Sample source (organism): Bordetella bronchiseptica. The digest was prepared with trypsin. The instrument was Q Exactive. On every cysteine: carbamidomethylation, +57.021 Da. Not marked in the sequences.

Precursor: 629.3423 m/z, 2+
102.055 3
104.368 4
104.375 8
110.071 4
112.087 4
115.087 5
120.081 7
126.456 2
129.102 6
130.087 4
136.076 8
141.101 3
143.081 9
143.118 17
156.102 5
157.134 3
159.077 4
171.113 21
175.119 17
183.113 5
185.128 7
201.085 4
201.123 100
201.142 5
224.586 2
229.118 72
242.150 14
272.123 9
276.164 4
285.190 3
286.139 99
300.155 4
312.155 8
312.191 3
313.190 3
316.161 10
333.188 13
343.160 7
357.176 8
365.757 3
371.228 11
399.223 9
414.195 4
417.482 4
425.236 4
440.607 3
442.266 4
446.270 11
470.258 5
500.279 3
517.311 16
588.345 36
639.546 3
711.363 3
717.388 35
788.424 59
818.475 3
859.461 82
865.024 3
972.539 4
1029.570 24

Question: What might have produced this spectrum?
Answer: DLGLAAEAALGTR
Confidence in the match: 99%

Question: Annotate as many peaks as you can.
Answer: 102.06 = E immonium, 112.09 = R-NH3 immonium, 115.09 = int(AA-CO), 143.08 = int(AA), 143.12 = int(LG-CO), 157.13 = int(LA-CO), 159.08 = int(GT), 171.11 = int(LG), 175.12 = y1, 185.13 = int(LA), 201.09 = int(AE), 201.12 = a2, 229.12 = b2, 242.15 = int(GLA), 272.12 = int(AAE), 276.16 = y2, 286.14 = b3, 316.16 = y3-NH3, 333.19 = y3, 343.16 = int(AAEA), 371.23 = a4, 399.22 = b4, 442.27 = a5, 446.27 = y4, 470.26 = b5, 500.28 = y5-NH3, 517.31 = y5, 588.35 = y6, 717.39 = y7, 788.42 = y8, 859.46 = y9, 972.54 = y10, 1029.57 = y11

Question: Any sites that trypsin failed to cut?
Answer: Missed sites: 0.

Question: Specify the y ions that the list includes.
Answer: y1, y2, y3, y4, y5, y6, y7, y8, y9, y10 and y11.